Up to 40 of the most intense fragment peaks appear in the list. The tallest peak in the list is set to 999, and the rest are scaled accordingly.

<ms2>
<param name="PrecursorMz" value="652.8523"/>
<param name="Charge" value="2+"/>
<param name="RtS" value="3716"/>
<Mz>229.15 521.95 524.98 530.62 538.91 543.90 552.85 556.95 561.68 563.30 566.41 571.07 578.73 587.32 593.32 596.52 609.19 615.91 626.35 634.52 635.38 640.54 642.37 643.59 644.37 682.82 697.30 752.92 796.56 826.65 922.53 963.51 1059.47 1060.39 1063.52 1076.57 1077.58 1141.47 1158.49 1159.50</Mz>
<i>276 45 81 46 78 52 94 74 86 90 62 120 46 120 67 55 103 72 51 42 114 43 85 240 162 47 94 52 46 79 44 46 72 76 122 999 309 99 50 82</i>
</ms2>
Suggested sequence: LQDNQINHIPL
Match confidence: almost certain, 99%
Other possibilities: none in contention
Monoisotopic mass: 1303.6884 Da
Mass error: +1.2 ppm
Explained intensity: 47%
Bond coverage: 5 of 10
Measured neutral mass: 1303.690 Da
Residues the ladder does not order: D3-I6, N7-H8, P10-L11
Fragment matches: y2 = 229.15, y5 = 593.32, y9 = 1063.52, y10(2+) = 596.52, b8 = 963.51, b9 = 1076.57, b9(2+) = 538.91, b9-NH3 = 1059.47, b10(2+) or y10-H2O(2+) = 587.32, b9 13C = 1077.58

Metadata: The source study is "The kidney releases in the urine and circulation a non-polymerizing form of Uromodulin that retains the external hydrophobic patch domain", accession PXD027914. Derived from Homo sapiens. The digest was prepared with chymotrypsin. Fragmentation: CID. Fragment tolerance: 0.5 m/z.